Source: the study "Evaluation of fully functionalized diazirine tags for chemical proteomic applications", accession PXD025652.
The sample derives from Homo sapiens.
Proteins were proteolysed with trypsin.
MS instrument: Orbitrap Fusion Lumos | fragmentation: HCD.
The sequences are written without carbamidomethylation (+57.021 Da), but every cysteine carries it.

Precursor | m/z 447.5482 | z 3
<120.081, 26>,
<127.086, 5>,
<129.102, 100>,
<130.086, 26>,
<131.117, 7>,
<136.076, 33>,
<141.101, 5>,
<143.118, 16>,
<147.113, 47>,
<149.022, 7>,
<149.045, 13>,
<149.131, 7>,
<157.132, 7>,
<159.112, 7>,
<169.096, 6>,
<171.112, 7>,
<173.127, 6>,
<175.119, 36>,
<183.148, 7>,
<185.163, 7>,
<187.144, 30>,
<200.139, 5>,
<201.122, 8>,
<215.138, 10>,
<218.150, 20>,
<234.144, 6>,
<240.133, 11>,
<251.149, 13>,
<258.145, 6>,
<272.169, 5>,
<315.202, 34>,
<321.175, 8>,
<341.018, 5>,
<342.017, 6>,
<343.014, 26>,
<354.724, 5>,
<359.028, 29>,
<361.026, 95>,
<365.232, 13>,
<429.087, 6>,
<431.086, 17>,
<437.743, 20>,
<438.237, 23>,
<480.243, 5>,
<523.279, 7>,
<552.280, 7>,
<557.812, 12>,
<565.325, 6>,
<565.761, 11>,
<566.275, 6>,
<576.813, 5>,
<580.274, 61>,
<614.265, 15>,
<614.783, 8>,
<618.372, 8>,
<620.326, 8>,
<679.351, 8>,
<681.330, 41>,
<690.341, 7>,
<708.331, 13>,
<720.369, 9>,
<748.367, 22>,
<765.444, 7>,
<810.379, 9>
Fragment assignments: 147.113 [y1 +K]; 218.150 [y2 +A]; 480.243 [y4 +FD]; 810.379 [y7 +MAQ]; 129.102 [y1-H2O]; 130.086 [y1-NH3]; 200.139 [y2-H2O]; 201.122 [y2-NH3]; 120.081 [imm F]
Proposed peptide: LCEKMAQFDAK (strong)
Modified residues: only the fixed ones
Molecular formula: C57H93N15O18S2
Theoretical neutral mass: 1339.6264 Da
Precursor mass error: -2.7 ppm
Protein's organism: Homo sapiens